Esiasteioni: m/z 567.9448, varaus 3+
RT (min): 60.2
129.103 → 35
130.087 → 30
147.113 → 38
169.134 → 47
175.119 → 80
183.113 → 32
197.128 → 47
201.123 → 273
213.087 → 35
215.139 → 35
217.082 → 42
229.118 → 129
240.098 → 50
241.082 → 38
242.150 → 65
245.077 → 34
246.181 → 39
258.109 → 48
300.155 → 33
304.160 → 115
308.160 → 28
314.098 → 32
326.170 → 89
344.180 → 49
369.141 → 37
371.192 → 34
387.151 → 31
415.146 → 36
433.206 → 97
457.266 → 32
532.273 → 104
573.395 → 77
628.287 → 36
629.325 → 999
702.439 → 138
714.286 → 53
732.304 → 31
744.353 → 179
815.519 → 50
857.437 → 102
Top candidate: DLATDESIIDPVEER - confident
Modifications: none; Monoisotopic mass: 1700.8105 Da; Explained intensity: 70%; Bonds covered: 10 of 14; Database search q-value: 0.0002; Organism: Apis mellifera; Observed mass: 1700.813 Da; Stretches of unproven order: D1-L2, T4-S7
Fragment ions: 169.13 is internal PV-CO, 175.12 is y1+, 197.13 is internal PV, 201.12 is a2+, 213.09 is internal DP, 217.08 is internal TD, 229.12 is b2+, 245.08 is internal DE, 300.16 is b3+, 304.16 is y2+, 326.17 is internal IDP, 433.21 is y3+, 532.27 is y4+, 629.33 is y5+, 732.30 is b7+, 744.35 is y6+, 857.44 is y7+

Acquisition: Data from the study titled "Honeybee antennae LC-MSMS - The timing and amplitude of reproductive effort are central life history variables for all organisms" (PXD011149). The sample is from Apis mellifera. Proteolytic enzyme: trypsin. Run on Q Exactive.